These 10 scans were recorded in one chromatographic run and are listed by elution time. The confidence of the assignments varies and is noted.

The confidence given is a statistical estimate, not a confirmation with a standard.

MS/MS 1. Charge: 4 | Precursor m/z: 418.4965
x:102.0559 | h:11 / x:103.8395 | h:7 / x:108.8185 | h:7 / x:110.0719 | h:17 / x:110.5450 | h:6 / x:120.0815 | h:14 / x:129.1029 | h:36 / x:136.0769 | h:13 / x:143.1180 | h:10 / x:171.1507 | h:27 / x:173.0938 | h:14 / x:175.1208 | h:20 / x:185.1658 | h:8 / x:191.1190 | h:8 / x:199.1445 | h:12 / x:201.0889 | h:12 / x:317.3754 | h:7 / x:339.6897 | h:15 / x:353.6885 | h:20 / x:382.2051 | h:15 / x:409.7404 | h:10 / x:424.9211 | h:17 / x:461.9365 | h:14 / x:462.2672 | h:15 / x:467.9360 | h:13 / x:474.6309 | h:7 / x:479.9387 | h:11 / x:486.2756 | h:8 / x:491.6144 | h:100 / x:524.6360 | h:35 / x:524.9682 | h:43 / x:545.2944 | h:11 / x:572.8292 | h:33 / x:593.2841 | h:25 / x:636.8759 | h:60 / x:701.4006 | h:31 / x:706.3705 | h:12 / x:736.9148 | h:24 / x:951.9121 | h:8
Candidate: VVAEKERLNSEKIR - 0.90
Source protein: Phosphomethylpyrimidine synthase (thiC, A0A8S0Y2N4); Residues: 20-33; Protein's organism: Acididesulfobacillus acetoxydans
Fragment assignments:
175.1208 → y1
572.8292 → y9 2+
636.8759 → y10 2+
424.9211 → y10 3+
701.4006 → y11 2+
467.9360 → y11 3+
736.9148 → y12 2+
491.6144 → y12 3+
524.6360 → y13 3+
199.1445 → b2
171.1507 → a2
173.0938 → internal-AE-CO
201.0889 → internal-AE
102.0559 → imm(E)
524.9682 → y13 3+ isotope

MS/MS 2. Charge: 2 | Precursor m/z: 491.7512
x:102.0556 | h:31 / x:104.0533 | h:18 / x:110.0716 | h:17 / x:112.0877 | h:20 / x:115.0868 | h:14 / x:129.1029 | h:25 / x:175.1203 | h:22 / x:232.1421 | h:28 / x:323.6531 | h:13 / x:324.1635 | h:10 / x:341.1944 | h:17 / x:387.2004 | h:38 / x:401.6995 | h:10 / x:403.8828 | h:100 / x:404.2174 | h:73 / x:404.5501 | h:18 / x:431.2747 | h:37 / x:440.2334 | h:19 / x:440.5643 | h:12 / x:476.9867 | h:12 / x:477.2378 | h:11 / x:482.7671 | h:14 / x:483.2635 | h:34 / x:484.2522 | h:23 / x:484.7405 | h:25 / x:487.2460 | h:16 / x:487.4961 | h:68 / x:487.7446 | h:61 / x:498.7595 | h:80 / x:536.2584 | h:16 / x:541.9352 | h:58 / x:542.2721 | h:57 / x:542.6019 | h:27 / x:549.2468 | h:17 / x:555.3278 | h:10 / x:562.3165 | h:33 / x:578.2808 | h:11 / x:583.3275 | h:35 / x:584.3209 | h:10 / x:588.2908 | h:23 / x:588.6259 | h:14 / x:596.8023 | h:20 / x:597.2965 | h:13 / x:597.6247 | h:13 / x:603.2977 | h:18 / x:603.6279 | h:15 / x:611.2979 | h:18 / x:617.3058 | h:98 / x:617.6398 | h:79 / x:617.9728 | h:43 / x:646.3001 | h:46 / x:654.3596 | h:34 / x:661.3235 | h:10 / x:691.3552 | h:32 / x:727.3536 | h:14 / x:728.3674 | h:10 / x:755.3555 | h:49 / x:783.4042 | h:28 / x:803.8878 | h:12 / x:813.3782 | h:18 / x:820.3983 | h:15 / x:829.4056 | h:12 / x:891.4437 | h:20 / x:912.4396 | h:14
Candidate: no confident match
Seems to contain ions of: RTEPVAEEMGKAR [z=3] - y1 175.1203, b3 387.2004, y4 431.2747, b4 484.2522, y5 562.3165, b6 654.3596, y6 691.3552, b7 783.4042, y7 820.3983, b8 912.4396

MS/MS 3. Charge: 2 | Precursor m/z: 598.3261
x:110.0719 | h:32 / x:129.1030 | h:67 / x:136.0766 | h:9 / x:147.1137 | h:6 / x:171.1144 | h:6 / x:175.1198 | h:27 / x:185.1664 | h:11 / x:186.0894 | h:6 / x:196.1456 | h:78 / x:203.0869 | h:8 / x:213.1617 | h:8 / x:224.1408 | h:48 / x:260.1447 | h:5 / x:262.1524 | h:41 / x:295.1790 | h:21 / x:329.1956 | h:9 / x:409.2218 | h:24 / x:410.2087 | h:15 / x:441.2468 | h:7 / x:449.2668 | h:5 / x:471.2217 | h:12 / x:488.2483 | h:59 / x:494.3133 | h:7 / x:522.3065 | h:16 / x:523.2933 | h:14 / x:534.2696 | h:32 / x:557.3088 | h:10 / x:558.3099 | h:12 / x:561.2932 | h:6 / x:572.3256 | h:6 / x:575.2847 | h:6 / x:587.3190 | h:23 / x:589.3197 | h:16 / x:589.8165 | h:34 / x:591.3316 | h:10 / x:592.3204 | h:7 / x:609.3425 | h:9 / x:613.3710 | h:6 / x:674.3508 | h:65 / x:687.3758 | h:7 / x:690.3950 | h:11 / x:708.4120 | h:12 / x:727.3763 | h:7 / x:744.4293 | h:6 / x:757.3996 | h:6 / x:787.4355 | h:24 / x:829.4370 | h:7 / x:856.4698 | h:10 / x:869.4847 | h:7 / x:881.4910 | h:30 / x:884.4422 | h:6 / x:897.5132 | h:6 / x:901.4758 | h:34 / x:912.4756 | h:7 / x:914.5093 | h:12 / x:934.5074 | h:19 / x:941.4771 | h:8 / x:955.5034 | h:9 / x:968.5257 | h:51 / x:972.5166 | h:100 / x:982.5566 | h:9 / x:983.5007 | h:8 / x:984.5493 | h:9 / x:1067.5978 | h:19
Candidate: no peptide assigned

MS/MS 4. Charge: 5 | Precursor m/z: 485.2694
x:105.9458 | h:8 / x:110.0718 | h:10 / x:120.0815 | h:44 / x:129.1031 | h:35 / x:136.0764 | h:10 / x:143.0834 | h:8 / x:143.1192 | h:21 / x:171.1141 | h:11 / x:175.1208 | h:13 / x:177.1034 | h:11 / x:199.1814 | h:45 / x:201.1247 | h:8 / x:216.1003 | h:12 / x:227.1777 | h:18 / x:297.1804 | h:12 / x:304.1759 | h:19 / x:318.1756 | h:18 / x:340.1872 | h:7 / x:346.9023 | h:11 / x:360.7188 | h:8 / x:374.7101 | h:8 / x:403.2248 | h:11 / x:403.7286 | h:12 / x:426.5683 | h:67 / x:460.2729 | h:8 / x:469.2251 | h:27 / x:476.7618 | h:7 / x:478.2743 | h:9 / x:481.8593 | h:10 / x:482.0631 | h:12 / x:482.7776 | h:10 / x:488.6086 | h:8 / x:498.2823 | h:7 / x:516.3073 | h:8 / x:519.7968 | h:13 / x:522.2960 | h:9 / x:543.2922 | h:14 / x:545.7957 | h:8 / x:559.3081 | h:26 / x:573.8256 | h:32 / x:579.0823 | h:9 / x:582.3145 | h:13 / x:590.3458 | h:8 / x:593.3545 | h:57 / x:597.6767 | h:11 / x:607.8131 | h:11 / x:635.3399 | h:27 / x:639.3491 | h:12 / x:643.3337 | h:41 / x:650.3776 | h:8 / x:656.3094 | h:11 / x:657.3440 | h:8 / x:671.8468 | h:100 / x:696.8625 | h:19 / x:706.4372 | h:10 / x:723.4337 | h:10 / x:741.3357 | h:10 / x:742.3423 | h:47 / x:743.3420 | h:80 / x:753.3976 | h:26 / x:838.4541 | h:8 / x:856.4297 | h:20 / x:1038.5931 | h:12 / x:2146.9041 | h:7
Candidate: unidentified

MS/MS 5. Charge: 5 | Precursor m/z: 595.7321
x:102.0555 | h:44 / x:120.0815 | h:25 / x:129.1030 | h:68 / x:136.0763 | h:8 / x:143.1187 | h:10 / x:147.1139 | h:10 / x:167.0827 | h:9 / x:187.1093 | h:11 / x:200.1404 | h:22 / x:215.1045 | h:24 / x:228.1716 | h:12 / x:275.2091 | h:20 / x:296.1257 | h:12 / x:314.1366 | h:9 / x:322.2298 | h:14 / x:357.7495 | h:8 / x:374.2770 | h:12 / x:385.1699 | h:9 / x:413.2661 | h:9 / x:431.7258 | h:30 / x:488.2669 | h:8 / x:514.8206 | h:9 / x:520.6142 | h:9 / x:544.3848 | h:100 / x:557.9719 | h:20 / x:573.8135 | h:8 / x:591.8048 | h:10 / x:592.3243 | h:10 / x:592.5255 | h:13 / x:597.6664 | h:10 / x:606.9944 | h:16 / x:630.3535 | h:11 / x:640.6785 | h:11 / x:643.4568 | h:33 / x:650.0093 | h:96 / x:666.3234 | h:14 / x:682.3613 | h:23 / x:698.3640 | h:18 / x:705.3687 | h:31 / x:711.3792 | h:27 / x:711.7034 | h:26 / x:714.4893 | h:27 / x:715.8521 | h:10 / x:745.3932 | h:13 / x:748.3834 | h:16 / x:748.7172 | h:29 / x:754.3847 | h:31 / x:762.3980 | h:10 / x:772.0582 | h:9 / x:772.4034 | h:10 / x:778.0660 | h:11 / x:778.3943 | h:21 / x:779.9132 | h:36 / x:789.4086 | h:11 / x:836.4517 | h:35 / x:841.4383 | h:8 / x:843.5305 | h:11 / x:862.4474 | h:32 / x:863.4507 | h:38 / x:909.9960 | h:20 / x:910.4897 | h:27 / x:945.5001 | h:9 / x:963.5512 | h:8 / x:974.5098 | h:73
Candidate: no reliable match

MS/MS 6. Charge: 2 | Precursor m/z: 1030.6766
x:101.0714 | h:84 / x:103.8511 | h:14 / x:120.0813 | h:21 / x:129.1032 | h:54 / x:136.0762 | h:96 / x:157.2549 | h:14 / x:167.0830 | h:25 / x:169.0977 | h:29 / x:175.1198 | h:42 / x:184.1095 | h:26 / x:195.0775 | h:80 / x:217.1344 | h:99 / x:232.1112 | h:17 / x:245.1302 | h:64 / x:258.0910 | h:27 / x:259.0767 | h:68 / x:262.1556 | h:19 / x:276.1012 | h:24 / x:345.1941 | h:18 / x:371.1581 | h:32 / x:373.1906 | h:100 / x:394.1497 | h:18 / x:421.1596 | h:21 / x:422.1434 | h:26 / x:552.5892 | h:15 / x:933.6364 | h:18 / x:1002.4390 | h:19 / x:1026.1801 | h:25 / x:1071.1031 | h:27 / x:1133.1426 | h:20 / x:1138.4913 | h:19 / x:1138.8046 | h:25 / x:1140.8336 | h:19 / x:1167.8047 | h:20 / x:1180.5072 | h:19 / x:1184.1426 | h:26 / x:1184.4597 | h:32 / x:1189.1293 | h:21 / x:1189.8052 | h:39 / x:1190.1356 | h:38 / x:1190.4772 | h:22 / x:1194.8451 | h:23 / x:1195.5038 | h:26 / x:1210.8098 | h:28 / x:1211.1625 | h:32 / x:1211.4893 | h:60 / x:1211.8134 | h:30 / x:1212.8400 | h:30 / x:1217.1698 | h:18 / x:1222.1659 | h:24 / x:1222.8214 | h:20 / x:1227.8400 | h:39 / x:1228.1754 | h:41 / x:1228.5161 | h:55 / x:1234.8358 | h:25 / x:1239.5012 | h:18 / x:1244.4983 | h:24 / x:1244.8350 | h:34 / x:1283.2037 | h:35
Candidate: unassigned

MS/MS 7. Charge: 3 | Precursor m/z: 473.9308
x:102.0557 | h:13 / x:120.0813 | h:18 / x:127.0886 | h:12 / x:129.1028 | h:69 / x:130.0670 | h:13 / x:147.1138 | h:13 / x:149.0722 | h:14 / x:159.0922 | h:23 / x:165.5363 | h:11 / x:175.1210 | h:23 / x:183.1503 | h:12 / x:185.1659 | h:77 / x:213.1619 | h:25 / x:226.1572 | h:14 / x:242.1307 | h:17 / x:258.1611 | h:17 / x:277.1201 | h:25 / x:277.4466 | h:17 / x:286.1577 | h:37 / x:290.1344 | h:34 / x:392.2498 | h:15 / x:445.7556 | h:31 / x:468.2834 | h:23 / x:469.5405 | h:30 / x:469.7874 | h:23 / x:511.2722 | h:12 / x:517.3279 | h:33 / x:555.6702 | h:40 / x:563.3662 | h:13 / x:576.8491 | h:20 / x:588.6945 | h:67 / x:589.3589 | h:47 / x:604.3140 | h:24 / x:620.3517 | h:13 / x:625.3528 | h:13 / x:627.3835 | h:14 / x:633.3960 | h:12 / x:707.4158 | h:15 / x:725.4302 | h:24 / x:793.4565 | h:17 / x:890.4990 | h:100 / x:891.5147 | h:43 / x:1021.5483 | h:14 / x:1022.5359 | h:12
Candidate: no peptide assigned

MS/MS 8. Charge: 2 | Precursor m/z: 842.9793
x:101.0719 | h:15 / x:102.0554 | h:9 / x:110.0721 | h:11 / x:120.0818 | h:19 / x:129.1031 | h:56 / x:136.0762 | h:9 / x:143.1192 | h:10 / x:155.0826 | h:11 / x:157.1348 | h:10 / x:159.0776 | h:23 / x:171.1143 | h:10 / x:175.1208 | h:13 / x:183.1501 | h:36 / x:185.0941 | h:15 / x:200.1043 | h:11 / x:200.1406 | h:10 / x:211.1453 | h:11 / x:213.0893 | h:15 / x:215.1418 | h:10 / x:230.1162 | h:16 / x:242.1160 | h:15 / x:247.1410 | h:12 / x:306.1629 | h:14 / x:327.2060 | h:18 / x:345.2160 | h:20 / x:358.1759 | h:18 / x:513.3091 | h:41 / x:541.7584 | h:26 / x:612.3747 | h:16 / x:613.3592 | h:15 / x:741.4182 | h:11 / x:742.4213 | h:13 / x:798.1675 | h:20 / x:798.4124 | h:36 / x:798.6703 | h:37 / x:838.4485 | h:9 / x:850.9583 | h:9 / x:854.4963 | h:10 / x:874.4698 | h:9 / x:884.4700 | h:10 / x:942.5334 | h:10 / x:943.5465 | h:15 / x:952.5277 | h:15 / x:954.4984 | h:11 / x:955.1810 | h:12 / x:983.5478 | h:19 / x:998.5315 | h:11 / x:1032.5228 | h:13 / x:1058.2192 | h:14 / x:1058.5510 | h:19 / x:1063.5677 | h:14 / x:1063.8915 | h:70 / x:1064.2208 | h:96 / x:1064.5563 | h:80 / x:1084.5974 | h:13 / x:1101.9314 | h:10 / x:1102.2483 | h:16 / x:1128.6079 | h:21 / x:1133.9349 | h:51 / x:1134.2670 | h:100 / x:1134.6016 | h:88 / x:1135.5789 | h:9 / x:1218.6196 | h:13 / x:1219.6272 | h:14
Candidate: none found

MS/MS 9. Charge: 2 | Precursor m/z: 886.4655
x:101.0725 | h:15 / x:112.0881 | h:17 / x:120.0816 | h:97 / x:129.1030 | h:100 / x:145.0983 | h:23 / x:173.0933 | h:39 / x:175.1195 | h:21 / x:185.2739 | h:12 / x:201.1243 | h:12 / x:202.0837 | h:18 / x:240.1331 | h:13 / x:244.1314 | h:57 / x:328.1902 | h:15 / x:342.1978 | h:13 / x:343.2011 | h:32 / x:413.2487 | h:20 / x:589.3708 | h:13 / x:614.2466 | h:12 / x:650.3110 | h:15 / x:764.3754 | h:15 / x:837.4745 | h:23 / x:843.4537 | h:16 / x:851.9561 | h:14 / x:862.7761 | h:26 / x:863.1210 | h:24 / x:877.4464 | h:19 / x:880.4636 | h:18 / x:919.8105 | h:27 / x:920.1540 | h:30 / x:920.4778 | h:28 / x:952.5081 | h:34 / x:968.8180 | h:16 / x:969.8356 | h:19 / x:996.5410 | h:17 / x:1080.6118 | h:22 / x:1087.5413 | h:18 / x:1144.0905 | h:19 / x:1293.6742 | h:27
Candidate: unidentified

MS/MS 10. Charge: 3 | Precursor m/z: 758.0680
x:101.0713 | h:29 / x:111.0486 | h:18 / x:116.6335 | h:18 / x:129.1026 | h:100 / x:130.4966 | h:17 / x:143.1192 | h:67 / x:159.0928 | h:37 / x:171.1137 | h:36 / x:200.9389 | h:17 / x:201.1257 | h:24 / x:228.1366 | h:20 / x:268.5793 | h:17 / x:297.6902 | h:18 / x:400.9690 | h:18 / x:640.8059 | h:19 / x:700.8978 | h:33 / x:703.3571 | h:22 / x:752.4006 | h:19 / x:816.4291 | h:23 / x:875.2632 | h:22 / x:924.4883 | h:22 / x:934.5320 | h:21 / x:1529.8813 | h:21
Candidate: unassigned

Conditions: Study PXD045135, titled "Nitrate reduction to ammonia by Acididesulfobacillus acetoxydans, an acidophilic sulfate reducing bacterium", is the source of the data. The sample derives from Acididesulfobacillus acetoxydans. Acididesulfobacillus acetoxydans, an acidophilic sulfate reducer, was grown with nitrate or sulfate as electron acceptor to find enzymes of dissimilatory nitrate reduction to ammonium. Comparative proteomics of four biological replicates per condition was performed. Recorded for this sample: strain: DSM 29876; material: cells; medium: anoxic basal medium with glycerol and yeast extract; time: mid-exponential phase; treatment: sulfate as electron acceptor (20 mM sulfate). The digest was prepared with trypsin. The fragmentation method was HCD, and the measurements were made on Orbitrap Exploris 480.